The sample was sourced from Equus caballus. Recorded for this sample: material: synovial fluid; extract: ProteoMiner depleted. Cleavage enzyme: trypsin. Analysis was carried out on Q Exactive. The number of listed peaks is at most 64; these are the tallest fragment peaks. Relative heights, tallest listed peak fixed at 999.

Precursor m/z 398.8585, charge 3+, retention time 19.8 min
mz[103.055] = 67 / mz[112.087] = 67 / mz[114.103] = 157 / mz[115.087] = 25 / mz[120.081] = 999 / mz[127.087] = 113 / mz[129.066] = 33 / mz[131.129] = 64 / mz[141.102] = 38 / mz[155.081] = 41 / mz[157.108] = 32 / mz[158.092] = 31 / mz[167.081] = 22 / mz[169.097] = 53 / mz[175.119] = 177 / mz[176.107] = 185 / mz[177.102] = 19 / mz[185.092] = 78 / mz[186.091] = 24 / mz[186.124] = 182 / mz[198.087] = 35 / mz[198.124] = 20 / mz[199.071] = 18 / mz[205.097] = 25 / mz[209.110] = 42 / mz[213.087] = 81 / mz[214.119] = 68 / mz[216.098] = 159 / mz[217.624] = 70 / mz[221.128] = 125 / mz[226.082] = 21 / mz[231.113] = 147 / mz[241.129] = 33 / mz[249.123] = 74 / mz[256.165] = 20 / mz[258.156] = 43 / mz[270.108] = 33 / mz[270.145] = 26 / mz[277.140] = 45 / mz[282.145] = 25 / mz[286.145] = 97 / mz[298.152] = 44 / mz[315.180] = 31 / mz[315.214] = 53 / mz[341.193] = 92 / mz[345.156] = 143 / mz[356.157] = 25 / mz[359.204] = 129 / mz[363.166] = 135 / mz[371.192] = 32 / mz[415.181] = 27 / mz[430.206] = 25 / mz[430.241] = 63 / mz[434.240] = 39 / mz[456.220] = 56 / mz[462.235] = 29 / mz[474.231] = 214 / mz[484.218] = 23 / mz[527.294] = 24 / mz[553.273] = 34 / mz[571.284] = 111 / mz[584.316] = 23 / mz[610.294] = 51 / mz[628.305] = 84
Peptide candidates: no peptide assigned
Observed mass: 1193.554 Da